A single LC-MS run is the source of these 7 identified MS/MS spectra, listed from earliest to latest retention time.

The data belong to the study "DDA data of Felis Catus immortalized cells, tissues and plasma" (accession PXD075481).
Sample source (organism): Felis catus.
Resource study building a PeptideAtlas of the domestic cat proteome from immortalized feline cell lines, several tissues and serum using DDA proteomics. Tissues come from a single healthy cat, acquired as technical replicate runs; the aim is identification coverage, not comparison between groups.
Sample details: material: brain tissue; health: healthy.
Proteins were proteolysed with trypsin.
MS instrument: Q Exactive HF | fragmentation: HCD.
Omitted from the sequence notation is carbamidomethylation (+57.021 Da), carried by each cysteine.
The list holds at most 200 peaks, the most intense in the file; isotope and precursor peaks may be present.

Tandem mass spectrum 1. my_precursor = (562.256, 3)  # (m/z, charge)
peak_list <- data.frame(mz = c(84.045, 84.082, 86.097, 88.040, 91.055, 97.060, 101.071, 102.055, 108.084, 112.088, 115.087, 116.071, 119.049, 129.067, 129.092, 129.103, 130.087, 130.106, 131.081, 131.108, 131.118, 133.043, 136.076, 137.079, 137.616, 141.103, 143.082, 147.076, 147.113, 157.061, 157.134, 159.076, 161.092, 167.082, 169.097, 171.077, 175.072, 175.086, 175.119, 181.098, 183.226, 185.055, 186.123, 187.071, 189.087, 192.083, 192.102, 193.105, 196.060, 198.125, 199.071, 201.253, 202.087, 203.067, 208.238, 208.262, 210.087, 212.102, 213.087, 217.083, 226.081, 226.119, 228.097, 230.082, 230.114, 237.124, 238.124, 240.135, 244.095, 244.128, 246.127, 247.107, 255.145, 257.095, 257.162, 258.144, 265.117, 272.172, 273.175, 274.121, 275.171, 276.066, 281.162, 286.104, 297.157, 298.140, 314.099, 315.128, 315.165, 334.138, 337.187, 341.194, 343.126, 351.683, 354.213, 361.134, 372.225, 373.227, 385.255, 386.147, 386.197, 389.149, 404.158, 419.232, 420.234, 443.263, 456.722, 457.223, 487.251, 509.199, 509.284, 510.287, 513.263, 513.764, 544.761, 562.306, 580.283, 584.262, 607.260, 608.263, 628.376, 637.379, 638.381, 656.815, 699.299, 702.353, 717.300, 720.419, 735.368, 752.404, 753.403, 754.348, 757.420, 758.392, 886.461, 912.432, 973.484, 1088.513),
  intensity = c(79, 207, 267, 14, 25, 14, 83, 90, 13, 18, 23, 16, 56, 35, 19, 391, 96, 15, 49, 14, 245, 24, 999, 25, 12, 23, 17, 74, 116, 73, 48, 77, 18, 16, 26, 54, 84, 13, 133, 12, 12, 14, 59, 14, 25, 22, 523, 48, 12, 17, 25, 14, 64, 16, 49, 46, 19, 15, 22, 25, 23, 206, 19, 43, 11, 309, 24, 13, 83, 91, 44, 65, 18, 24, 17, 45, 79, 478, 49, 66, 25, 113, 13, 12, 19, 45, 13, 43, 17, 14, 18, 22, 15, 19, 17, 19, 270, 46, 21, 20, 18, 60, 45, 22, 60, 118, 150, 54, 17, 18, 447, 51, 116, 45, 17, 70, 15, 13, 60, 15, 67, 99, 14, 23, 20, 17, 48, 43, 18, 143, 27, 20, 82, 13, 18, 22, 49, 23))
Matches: {"YTSSSADSEEGKAPQK": "99%"}
Modified residues: none | Monoisotopic mass: 1683.7588 Da | Intensity explained: 37% | Cleavages seen: 11 of 15 | Species: Felis catus
Assignments: 136.076 [imm(Y)], 129.103 [y1-H2O+], 237.124 [a2+], 372.225 [y3+], 84.082 [imm(K-NH3)], 443.263 [y4+], 147.113 [y1+], 130.087 [y1-NH3+], 102.055 [imm(E)], 101.071 [imm(Q)], 757.420 [y7+], 265.117 [b2+], 84.045 [imm(E-H2O)], 628.376 [y6+], 247.107 [b2-H2O+], 973.484 [y9+], 373.227 [y3+ isotope], 258.144 [y2-NH3+], 137.079 [imm(Y) isotope], 275.171 [y2+], 1088.513 [y10+], 361.134 [internal-SSAD], 297.157 [internal-APQ], 886.461 [y8+], 544.761 [y10++], 315.165 [internal-EGK], 257.162 [y2-H2O+], 354.213 [y3-H2O+], 487.251 [y9++], 130.106 [y1-H2O+ isotope], 580.283 [y11++], 88.040 [imm(D)], 334.138 [b3-H2O+]

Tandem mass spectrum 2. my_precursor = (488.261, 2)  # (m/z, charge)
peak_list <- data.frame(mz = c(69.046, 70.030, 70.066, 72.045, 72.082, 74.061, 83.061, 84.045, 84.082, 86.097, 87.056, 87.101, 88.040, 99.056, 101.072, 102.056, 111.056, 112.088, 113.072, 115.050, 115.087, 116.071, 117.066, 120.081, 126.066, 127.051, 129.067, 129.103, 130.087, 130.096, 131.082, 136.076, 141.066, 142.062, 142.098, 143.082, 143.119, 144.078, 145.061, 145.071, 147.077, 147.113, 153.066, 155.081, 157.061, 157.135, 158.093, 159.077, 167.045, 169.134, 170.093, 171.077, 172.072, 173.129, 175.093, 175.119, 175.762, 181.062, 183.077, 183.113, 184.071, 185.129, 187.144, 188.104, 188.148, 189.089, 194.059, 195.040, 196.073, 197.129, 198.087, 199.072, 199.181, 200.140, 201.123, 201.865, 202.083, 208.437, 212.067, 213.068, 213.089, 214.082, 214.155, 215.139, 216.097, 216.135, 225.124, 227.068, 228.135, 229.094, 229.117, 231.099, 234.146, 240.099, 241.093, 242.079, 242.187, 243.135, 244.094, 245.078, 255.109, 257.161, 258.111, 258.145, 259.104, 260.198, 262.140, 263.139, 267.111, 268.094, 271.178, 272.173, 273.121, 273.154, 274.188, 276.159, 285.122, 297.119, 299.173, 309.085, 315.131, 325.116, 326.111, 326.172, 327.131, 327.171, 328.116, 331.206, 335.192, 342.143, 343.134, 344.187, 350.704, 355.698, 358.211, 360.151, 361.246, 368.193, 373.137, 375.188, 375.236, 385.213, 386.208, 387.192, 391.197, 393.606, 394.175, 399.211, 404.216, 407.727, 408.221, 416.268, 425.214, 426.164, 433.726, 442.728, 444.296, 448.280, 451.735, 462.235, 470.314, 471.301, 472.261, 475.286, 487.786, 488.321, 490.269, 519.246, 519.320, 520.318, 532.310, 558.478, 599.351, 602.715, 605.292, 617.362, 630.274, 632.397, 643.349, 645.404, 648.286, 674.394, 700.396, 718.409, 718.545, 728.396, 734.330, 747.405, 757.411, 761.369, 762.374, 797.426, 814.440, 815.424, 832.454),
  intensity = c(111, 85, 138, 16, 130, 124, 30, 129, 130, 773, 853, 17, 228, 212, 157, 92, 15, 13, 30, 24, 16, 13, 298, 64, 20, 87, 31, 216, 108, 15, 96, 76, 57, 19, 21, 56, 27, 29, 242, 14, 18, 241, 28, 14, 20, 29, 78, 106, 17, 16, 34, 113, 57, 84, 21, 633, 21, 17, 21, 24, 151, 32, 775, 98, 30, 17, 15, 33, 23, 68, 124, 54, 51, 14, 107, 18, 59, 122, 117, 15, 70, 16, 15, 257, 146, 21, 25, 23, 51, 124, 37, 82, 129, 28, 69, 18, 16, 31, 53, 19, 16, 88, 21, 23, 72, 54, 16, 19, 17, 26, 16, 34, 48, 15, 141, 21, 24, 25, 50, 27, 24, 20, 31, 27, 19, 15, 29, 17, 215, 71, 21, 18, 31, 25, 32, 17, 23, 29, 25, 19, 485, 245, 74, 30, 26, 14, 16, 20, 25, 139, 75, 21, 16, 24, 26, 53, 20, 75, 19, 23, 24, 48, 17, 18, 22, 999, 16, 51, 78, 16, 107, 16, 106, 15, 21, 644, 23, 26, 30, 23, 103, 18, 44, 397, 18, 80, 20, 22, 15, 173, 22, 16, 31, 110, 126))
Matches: {"TLIEDQEK": "98%"}
Modified residues: none | Monoisotopic mass: 974.4920 Da | Intensity explained: 25% | Cleavages seen: 6 of 7 | Species: Felis catus
Assignments: 187.144 [a2+], 86.097 [imm(L/I)], 215.139 [b2+], 147.113 [y1+], 88.040 [imm(D)], 129.103 [y1-H2O+], 761.369 [y6+], 101.072 [imm(Q)], 84.082 [imm(K-NH3)], 84.045 [imm(E-H2O)], 74.061 [a1+], 130.087 [y1-NH3+], 648.286 [y5+], 102.056 [imm(E)], 386.208 [y3-H2O+], 197.129 [b2-H2O+], 519.246 [y4+], 387.192 [y3-NH3+], 188.148 [a2+ isotope], 373.137 [internal-EDQ], 404.216 [y3+], 630.274 [y5-H2O+], 258.145 [y2-H2O+], 762.374 [y6+ isotope], 276.159 [y2+], 87.101 [imm(L/I) isotope]
Another precursor seems to contribute: GSNTELTVR (2+), giving 145.061 [b2+], 175.119 [y1+], 259.104 [b3+], 274.188 [y2+], 360.151 [b4+], 375.236 [y3+], 488.321 [y4+], 617.362 [y5+], 718.409 [y6+], 832.454 [y7+]

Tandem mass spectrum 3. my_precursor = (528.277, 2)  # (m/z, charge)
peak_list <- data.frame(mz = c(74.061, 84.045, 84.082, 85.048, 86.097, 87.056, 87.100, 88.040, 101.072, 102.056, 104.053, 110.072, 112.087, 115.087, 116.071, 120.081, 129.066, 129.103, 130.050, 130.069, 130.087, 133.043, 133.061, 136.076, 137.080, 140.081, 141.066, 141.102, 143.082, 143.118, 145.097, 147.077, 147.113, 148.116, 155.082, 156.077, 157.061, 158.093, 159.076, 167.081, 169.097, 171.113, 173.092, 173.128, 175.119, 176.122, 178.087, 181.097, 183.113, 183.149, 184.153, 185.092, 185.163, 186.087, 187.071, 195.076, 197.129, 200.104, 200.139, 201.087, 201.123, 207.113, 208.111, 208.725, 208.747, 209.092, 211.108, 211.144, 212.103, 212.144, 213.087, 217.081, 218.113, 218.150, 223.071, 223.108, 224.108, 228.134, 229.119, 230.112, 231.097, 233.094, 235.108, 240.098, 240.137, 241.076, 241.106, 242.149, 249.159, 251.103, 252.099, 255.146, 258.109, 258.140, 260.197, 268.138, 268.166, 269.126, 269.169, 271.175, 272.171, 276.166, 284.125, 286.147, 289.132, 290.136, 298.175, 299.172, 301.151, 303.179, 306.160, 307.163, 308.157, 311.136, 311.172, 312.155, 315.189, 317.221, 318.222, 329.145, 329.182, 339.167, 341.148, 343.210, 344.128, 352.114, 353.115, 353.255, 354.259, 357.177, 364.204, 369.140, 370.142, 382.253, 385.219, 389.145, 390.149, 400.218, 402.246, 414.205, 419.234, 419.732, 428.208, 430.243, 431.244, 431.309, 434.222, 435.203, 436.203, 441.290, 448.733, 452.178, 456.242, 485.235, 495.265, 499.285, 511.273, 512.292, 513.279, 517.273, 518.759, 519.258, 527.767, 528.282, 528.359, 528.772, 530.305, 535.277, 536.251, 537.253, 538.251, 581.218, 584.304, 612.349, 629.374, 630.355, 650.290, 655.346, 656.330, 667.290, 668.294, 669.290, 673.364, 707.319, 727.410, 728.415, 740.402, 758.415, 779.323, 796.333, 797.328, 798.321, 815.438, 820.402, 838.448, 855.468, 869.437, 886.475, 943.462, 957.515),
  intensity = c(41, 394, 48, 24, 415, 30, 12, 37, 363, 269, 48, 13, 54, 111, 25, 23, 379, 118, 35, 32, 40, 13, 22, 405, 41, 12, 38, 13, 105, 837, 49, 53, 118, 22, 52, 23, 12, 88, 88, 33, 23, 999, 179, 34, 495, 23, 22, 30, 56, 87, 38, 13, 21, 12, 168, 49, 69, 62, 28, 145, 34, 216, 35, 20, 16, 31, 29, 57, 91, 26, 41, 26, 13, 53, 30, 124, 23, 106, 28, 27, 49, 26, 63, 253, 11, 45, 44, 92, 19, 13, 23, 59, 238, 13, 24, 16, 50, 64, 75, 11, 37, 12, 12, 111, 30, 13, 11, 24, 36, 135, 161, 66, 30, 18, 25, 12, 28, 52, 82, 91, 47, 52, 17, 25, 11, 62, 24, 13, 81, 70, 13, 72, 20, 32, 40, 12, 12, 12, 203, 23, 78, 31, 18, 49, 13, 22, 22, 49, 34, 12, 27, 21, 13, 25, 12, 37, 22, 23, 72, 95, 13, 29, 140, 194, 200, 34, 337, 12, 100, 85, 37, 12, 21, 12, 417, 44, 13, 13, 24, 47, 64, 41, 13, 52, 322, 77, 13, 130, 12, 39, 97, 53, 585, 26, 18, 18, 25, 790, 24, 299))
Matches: {"AEQPLSSAPR": "99%"}
Modified residues: none | Monoisotopic mass: 1054.5407 Da | Intensity explained: 21% | Cleavages seen: 8 of 9 | Species: Felis catus
Assignments: 175.119 [y1+], 86.097 [imm(L/I)], 84.045 [imm(E-H2O)], 101.072 [imm(Q)], 727.410 [y7+], 102.056 [imm(E)], 173.092 [a2+], 201.087 [b2+], 517.273 [y5+], 329.145 [b3+], 158.093 [y1-NH3+], 419.234 [y8-H2O++], 728.415 [y7+ isotope], 255.146 [y2-NH3+], 112.087 [imm(R-NH3)], 430.243 [y4+], 630.355 [y6+], 272.171 [y2+], 301.151 [a3+], 419.732 [y8-H2O++ isotope], 343.210 [y3+], 85.048 [imm(E-H2O) isotope], 176.122 [y1+ isotope], 855.468 [y8+], 311.136 [b3-H2O+], 838.448 [y8-NH3+], 431.244 [y4+ isotope], 364.204 [y7++], 612.349 [y6-H2O+], 87.100 [imm(L/I) isotope]
Another precursor seems to contribute: VAAGEVQVQR (2+), giving 171.113 [b2+], 242.149 [b3+], 299.172 [b4+], 303.179 [y2+], 402.246 [y3+], 530.305 [y4+], 629.374 [y5+], 758.415 [y6+], 815.438 [y7+], 886.475 [y8+], 957.515 [y9+]

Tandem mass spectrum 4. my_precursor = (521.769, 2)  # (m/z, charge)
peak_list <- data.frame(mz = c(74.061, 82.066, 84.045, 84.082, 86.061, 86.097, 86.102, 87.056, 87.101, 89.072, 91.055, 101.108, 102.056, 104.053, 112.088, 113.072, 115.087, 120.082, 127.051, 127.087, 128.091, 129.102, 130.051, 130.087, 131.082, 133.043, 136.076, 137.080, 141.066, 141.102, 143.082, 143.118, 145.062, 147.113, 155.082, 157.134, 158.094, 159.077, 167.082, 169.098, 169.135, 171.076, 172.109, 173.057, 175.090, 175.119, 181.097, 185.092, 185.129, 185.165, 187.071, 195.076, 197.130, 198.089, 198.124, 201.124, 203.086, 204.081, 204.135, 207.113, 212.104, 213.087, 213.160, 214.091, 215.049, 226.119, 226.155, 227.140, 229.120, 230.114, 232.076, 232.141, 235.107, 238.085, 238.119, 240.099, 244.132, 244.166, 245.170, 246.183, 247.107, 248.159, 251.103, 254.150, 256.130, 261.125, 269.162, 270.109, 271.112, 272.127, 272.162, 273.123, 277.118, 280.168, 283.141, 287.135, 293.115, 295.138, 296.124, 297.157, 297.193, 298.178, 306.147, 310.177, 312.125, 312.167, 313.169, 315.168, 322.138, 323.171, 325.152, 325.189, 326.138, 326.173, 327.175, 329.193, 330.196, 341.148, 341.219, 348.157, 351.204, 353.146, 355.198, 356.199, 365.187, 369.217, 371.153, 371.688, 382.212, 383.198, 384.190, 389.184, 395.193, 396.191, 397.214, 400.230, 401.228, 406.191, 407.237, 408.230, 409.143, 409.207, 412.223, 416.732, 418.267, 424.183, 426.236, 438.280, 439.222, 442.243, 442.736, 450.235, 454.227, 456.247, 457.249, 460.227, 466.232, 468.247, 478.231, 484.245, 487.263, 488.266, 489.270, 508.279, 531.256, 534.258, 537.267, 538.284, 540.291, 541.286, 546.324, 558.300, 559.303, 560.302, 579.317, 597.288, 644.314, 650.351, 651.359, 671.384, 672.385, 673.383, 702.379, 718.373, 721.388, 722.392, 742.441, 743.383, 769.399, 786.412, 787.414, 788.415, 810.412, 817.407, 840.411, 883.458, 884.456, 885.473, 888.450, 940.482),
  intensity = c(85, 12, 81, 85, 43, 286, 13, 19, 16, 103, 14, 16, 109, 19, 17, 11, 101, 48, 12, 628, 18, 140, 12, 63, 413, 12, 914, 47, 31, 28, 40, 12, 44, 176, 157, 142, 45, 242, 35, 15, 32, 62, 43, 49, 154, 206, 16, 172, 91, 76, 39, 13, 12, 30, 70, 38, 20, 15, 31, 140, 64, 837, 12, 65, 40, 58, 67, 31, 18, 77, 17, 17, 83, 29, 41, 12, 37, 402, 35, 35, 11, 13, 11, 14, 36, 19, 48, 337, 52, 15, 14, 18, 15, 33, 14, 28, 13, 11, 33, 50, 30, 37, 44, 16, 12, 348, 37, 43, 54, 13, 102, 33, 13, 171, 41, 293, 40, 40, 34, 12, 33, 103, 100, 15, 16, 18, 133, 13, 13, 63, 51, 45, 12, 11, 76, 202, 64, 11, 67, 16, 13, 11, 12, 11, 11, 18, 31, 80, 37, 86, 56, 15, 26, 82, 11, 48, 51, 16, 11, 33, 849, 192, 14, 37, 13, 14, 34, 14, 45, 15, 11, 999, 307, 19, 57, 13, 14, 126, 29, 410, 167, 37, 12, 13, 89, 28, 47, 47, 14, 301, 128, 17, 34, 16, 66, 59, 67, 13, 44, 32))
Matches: {"SAYAAATYPK": "99%"}
Modified residues: none | Monoisotopic mass: 1041.5131 Da | Intensity explained: 22% | Cleavages seen: 8 of 9 | Species: Felis catus
Assignments: 136.076 [imm(Y)], 131.082 [a2+], 244.166 [y2+], 159.077 [b2+], 147.113 [y1+], 129.102 [y1-H2O+], 650.351 [y6+], 721.388 [y7+], 74.061 [imm(T)], 84.082 [imm(K-NH3)], 884.456 [y8+], 407.237 [y3+], 226.155 [y2-H2O+], 130.087 [y1-NH3+], 226.119 [internal-AAT-H2O], 579.317 [y5+], 442.736 [y8++], 322.138 [b3+], 137.080 [imm(Y) isotope], 306.147 [internal-AYA], 315.168 [internal-AAAT], 508.279 [y4+], 244.132 [internal-AAT], 245.170 [y2+ isotope], 227.140 [y2-NH3+], 141.066 [b2-H2O+], 651.359 [y6+ isotope], 722.392 [y7+ isotope], 101.108 [imm(K)]
Another precursor seems to contribute: TGPDLASAPGR (2+), giving 175.119 [y1+], 232.141 [y2+], 256.130 [b3+], 329.193 [y3+], 400.230 [y4+], 487.263 [y5+], 558.300 [y6+], 671.384 [y7+], 786.412 [y8+], 940.482 [y10+]

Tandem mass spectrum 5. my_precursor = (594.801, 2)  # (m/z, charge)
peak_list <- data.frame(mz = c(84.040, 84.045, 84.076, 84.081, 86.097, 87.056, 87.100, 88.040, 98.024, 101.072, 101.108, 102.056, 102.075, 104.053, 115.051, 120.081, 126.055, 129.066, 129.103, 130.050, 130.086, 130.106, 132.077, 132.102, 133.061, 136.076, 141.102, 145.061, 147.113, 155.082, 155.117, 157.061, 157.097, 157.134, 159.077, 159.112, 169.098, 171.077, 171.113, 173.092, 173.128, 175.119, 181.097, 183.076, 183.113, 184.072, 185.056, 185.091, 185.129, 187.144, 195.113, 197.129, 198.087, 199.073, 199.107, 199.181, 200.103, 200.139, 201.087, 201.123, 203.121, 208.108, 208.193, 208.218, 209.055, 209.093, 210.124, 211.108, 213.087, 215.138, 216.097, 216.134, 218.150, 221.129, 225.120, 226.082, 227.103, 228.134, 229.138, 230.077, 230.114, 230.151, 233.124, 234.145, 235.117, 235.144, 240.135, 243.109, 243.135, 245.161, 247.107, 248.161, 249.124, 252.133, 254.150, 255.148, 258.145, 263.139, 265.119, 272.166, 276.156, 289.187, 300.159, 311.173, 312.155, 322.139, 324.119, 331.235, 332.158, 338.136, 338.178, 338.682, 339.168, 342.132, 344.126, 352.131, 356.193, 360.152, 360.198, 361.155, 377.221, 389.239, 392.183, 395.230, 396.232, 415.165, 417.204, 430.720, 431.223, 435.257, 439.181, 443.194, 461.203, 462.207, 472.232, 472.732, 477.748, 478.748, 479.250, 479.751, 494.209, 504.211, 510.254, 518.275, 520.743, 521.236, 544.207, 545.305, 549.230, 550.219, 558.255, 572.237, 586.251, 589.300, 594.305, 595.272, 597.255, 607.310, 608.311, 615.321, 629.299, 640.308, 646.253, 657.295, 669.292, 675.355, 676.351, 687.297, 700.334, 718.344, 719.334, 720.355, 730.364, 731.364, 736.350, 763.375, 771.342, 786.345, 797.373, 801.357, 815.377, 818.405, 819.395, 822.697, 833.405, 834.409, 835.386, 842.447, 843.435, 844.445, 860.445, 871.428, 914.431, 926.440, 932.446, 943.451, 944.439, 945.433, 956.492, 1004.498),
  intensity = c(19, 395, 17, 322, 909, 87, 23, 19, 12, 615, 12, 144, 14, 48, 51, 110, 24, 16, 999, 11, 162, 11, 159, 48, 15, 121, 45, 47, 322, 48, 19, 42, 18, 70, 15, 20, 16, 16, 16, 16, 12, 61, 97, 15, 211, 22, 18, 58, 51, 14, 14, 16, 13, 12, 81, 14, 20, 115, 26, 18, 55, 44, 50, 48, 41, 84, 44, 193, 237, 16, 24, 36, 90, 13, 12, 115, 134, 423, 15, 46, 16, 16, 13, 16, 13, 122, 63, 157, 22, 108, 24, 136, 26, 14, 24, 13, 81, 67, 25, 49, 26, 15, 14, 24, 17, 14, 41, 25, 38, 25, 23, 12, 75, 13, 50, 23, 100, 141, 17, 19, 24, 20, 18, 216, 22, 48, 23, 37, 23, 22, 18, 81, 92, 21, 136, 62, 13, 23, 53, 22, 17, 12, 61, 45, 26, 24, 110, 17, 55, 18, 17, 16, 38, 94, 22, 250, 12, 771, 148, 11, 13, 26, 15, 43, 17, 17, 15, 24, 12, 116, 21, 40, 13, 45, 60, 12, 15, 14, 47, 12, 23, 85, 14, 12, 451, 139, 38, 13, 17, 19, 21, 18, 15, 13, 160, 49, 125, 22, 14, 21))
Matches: {"LNQPEPDFTK": "99%"}
Modified residues: none | Monoisotopic mass: 1187.5823 Da | Intensity explained: 57% | Cleavages seen: 8 of 9 | Species: Felis catus
Assignments: 129.103 [y1-H2O+], 86.097 [imm(L/I)], 607.310 [y5+], 101.072 [imm(Q)], 833.405 [y7+], 228.134 [b2+], 84.045 [imm(E-H2O)], 84.081 [imm(K-NH3)], 147.113 [y1+], 395.230 [y3+], 211.108 [b2-NH3+], 130.086 [y1-NH3+], 608.311 [y5+ isotope], 102.056 [imm(E)], 834.409 [y7+ isotope], 248.161 [y2+], 472.232 [y8-H2O++], 944.439 [y8-NH3+], 718.344 [y6-H2O+], 200.139 [a2+], 120.081 [imm(F)], 356.193 [b3+], 589.300 [y5-H2O+], 461.203 [internal-PDFT], 87.056 [imm(N)], 339.168 [b3-NH3+], 472.732 [y8-H2O++ isotope], 510.254 [y4+], 736.350 [y6+], 943.451 [y8-H2O+], 210.124 [b2-H2O+], 324.119 [internal-EPD-H2O], 586.251 [internal-PEPDF], 687.297 [internal-PEPDFT], 377.221 [y3-H2O+], 417.204 [y7++], 87.100 [imm(L/I) isotope], 396.232 [y3+ isotope], 462.207 [internal-PDFT isotope], 88.040 [imm(D)], 439.181 [internal-PEPD], 230.151 [y2-H2O+], 229.138 [b2+ isotope], 102.075 [imm(Q) isotope], 342.132 [internal-EPD], 101.108 [imm(K)], 130.106 [y1-H2O+ isotope]

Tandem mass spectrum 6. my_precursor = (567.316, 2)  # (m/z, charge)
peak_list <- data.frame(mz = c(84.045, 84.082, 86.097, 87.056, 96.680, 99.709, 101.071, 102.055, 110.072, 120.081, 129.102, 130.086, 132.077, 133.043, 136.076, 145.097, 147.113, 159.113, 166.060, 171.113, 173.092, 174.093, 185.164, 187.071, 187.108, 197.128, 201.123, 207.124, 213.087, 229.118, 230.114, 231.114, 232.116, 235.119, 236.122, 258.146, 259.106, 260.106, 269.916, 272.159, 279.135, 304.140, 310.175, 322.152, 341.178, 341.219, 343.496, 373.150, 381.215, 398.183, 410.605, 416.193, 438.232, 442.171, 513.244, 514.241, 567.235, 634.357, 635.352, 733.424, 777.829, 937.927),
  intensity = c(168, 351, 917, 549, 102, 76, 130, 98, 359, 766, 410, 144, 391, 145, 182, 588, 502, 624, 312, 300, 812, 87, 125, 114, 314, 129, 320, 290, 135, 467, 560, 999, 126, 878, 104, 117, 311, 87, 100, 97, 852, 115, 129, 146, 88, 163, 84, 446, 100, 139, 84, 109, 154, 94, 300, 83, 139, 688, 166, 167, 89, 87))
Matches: {"TAVEVPVGSFK": "99%"}
Modified residues: none | Monoisotopic mass: 1132.6128 Da | Intensity explained: 28% | Cleavages seen: 7 of 10 | Species: Felis catus
Assignments: 173.092 [b2+], 120.081 [imm(F)], 634.357 [y6+], 145.097 [a2+], 147.113 [y1+], 129.102 [y1-H2O+], 84.082 [imm(K-NH3)], 84.045 [imm(E-H2O)], 733.424 [y7+], 438.232 [y4+], 130.086 [y1-NH3+], 381.215 [y3+], 102.055 [imm(E)], 272.159 [b3+]

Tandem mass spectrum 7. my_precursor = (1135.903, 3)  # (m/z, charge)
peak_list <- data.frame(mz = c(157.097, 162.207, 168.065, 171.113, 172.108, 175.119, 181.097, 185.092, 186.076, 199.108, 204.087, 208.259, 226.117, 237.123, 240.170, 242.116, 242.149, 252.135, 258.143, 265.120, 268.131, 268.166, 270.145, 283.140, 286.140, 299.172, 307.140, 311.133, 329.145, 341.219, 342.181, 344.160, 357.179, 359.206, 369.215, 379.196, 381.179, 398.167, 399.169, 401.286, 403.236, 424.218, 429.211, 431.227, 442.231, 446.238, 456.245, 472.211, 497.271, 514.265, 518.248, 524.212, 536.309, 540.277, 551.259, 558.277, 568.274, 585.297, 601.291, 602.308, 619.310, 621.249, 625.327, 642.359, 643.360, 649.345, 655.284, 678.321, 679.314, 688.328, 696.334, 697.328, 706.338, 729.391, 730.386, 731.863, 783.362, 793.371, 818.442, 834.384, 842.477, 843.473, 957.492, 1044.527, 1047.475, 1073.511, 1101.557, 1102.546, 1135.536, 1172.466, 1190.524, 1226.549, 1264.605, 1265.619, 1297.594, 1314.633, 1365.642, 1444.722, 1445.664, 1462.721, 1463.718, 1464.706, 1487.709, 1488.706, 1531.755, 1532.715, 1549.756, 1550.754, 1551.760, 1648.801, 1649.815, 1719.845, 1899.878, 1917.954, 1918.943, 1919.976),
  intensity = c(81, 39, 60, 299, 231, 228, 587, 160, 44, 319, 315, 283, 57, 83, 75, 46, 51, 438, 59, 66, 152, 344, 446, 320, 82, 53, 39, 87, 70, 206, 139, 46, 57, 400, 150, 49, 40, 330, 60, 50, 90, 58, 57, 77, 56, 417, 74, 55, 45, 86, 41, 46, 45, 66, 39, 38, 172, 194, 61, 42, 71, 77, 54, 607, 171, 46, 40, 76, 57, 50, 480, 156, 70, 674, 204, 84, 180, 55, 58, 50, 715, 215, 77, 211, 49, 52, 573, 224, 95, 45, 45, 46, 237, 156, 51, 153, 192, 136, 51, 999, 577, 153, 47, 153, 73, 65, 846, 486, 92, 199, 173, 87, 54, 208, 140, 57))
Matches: {"SSPGLYTSPGQDGLQPTAVSPTYGSDISPVSPSR": "99%"}
Modified residues: none | Monoisotopic mass: 3404.6372 Da | Intensity explained: 76% | Cleavages seen: 21 of 33 | Species: Felis catus
Assignments: 1462.721 [y14+], 1549.756 [y15+], 842.477 [y8+], 729.391 [y7+], 642.359 [y6+], 181.097 [internal-PT-H2O], 1463.718 [y14+ isotope], 1101.557 [y11+], 1550.754 [y15+ isotope], 270.145 [internal-PTA], 252.135 [internal-PTA-H2O], 446.238 [y4+], 359.206 [y3+], 268.166 [internal-PGL], 398.167 [internal-PGQD], 283.140 [internal-PGQ], 199.108 [internal-PT], 171.113 [internal-GL], 1264.605 [y12+], 175.119 [y1+], 843.473 [y8+ isotope], 1044.527 [y10+], 1917.954 [y19+], 1648.801 [y16+], 1365.642 [y13+], 1649.815 [y16+ isotope], 568.274 [internal-PGQDGL], 643.360 [y6+ isotope], 185.092 [internal-SP], 1265.619 [y12+ isotope], 1488.706 [b15+], 268.131 [internal-TSP-H2O], 369.215 [internal-PTAV], 1918.943 [y19+ isotope], 342.181 [y3-NH3+], 1444.722 [y14-H2O+], 1551.760 [y15+ 2nd isotope], 1719.845 [y17+], 311.133 [b4-H2O+], 514.265 [y10-NH3++], 731.863 [y14++], 237.123 [internal-YT-CO], 286.140 [internal-TSP], 157.097 [internal-SP-CO], 431.227 [internal-PGLY], 621.249 [internal-PTYGSD], 957.492 [y9+], 456.245 [internal-PTAVS], 1531.755 [y15-H2O+], 619.310 [internal-PGLYTS], 329.145 [b4+], 706.338 [b7+], 265.120 [internal-YT], 1532.715 [y15-NH3+], 399.169 [internal-PGQD isotope], 258.143 [internal-AVS], 424.218 [b5-H2O+], 226.117 [internal-QP], 429.211 [y4-NH3+], 442.231 [b5+], 793.371 [b8+], 625.327 [y6-NH3+], 299.172 [internal-GLQ], 242.149 [internal-LQ], 1445.664 [y14-NH3+], 688.328 [b7-H2O+], 1190.524 [b12+]